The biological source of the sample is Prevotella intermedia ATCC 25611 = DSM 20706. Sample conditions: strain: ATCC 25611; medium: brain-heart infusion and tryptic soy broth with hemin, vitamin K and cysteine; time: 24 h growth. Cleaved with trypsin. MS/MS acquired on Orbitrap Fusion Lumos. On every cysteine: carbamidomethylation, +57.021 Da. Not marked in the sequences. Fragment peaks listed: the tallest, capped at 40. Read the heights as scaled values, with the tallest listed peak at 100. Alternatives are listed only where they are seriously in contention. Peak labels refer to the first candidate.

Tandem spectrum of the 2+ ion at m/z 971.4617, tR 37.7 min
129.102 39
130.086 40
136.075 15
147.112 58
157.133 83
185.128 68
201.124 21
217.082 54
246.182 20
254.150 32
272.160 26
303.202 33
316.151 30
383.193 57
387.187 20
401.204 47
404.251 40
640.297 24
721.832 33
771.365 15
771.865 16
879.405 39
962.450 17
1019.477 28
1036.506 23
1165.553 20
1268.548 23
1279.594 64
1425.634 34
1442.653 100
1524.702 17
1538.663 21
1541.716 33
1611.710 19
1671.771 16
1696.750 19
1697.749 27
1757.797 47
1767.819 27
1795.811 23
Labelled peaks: y11 at 1442.653, a2 at 157.133, b2 at 185.128, y10 at 1279.594, y1 at 147.112, b4-H2O at 383.193, internal SE at 217.082, y14 at 1757.797, b4 at 401.204, y4 at 404.251, y1-NH3 at 130.086, y14^2 at 879.405, y1-H2O at 129.102, y11-NH3 at 1425.634, y11^2 at 721.832, y12 at 1541.716, y3 at 303.202, b3-H2O at 254.150, internal SEV at 316.151, y8-NH3 at 1019.477, a15 at 1767.819, b14 13C at 1697.749, b3 at 272.160, y10^2 at 640.297, y8 at 1036.506, b15 at 1795.811, internal IS at 201.124, b12 at 1538.663, internal ETGV at 387.187, y9 at 1165.553, y2 at 246.182, b14 at 1696.750, y12-NH3 at 1524.702, prec-H2O^2 at 962.450, y12^2 13C at 771.865, Imm-Y at 136.075, y12^2 at 771.365
Candidates, best first:
1. AISEVYNEW[Dioxidation]REETGVK	strong, 85%
2. other	very weak, 15%
Monoisotopic mass: 1940.9116 Da | Precursor error: -1.4 ppm | Precursor neutral mass: 1940.909 Da | Stretches of unproven order: A1-I2, W9-E12